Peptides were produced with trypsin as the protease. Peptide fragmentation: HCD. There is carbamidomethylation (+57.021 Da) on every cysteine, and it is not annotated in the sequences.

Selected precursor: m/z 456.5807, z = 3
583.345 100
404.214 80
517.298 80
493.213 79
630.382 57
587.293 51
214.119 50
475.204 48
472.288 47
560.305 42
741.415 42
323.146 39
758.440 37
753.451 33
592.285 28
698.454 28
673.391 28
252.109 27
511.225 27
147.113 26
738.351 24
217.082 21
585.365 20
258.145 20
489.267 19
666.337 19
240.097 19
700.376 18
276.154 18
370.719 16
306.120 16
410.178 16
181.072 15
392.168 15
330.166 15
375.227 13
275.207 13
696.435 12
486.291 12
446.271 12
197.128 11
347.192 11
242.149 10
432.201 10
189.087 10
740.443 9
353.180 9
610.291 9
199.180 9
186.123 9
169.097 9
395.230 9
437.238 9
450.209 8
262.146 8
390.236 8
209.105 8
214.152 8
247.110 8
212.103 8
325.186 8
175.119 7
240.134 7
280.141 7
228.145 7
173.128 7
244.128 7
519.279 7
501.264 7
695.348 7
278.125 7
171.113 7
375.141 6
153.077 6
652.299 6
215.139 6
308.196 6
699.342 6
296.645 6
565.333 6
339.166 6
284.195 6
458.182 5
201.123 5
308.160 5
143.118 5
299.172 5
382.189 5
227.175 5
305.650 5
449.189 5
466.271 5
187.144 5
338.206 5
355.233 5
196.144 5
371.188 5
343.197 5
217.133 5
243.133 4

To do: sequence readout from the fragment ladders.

Neutral precursor mass: 1366.720 Da, from m/z 456.5807 at charge 3+.

The y ladder begins at 19.018 (water plus a proton) and is read from the C-terminus:
y1 147.113: +128.095 = K
y2 276.154: +129.041 = E
y3 347.192: +71.038 = A
y4 404.214: +57.022 = G
y5 517.298: +113.084 = L/I
y6 630.382: +113.084 = L/I
y7 758.440: +128.058 = Q
Gap between the last y ion and the whole peptide (MH+): 609.29 = an unread stretch

In the b series, reading runs from the N-terminus and begins at a proton (1.007):
b1 181.072: +180.065 = H with the terminal +43.01
b2 252.109: +71.037 = A
b3 323.146: +71.037 = A
b4 410.178: +87.032 = S
b5 511.225: +101.047 = T
b6 610.291: +99.066 = V
b7 738.351: +128.060 = Q

The peptide comes out as (+43.01)-HAASTVQILGAEK, calculated mass 1366.720 Da. These steps cannot tell L from I.

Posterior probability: 0.99
Marked peaks:
- 143.118: LG-CO internal
- 147.113: y(1)
- 153.077: a(1)
- 171.113: LG internal
- 173.128: TV-CO internal
- 181.072: b(1)
- 189.087: ST internal
- 199.180: IL-CO internal
- 201.123: TV internal
- 227.175: IL internal
- 242.149: QI internal
- 247.110: b(5)-H2O²⁺
- 252.109: b(2)
- 258.145: y(2)-H2O
- 276.154: y(2)
- 284.195: ILG internal
- 296.645: b(6)-H2O²⁺
- 305.650: b(6)²⁺
- 323.146: b(3)
- 330.166: y(3)-NH3
- 347.192: y(3)
- 355.233: QIL internal
- 370.719: y(7)-H2O²⁺
- 392.168: b(4)-H2O
- 404.214: y(4)
- 410.178: b(4)
- 493.213: b(5)-H2O
- 511.225: b(5)
- 517.298: y(5)
- 592.285: b(6)-H2O
- 610.291: b(6)
- 630.382: y(6)
- 738.351: b(7)
- 741.415: y(7)-NH3
- 758.440: y(7)